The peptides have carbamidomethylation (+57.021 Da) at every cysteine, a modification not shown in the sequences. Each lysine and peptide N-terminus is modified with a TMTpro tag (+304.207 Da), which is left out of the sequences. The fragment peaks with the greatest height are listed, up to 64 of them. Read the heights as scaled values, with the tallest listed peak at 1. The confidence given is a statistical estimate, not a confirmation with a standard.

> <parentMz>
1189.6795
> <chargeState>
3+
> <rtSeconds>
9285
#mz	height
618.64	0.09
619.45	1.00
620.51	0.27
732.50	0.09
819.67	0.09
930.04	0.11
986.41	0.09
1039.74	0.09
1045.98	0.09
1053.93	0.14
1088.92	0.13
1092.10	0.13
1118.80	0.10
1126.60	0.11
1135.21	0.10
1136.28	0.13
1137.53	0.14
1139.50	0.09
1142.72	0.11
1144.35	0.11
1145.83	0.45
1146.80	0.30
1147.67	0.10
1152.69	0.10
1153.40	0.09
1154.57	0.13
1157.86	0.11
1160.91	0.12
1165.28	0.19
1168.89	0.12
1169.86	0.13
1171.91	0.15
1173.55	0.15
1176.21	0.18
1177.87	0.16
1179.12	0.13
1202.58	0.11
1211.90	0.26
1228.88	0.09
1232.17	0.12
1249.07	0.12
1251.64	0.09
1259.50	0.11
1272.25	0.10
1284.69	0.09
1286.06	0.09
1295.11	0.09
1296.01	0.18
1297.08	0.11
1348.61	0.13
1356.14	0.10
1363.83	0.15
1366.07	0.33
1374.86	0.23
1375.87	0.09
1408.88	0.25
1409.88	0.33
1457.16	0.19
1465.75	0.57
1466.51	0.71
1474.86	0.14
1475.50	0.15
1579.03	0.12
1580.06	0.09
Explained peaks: 619.45: y3 | 620.51: y3 M+1 | 732.50: y4 | 819.67: y5 | 1053.93: b18++ | 1145.83: y9 | 1146.80: y9 M+1 | 1154.57: b20++ | 1408.88: b10 | 1465.75: b11 | 1579.03: b12 | 1580.06: b12 M+1
Possible peptides:
1) FLVVLNFGDVGLSAGLQASDLPASASLPAK as its M+1 isotope: 40%
2) FLVVLNFGDVGLSAGLQ(+0.98)ASDLPASASLPAK: 20%
3) FLVVLN(+0.98)FGDVGLSAGLQASDLPASASLPAK: 10%
Neutral mass: 3566.017 Da (M+1 peak)

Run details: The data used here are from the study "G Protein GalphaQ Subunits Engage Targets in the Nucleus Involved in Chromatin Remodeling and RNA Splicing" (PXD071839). The sample under study is from Homo sapiens. Sample conditions: strain: HEK293A; material: cells; extract: streptavidin pulldown of biotinylated proteins; multiplexed conditions: Galphaq(Q209L)-TurboID, Galphaq(wild type)-TurboID, TurboID-CaaX control. Cleavage enzyme: trypsin. Note that the data were acquired on Orbitrap Fusion with CID fragmentation. Fragment masses are of low resolution, good to about 0.5 m/z.